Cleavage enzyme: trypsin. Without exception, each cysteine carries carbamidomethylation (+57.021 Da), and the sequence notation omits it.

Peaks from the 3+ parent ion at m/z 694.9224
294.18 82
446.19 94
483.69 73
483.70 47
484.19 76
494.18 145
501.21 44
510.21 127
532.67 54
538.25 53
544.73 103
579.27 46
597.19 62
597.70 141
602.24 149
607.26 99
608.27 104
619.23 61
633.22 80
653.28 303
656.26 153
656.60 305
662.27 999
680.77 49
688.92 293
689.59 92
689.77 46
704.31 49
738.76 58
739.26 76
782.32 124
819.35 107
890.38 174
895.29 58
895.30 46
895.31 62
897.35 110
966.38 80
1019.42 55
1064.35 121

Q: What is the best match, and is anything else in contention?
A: IY(+79.97)HLPDAES(+79.97)DEDEDFK
Confidence in the match: very high, 99%
Close rivals: -

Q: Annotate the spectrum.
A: 662.27 parent-H3PO4³⁺, 653.28 y5, 688.92 parent-H2O³⁺, 890.38 b7, 602.24 b10-H3PO4²⁺, 494.18 b3, 510.21 b8²⁺, 782.32 y6, 1064.35 y8, 897.35 y7, 819.35 b6, 544.73 b9-H3PO4²⁺, 607.26 b4, 294.18 y2, 966.38 y8-H3PO4, 484.19 y8-H3PO4²⁺ iso1, 739.26 y12²⁺ iso1, 483.69 y8-H3PO4²⁺, 597.19 y9²⁺, 895.29 b14²⁺, 738.76 y12²⁺, 1019.42 b8, 532.67 y8²⁺, 538.25 y4, 704.31 b5, 689.77 y12-H3PO4²⁺, 579.27 a4, 501.21 b8-H2O²⁺

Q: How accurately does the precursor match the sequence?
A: Theory gives m/z 694.9254; the error is then -4.3 ppm.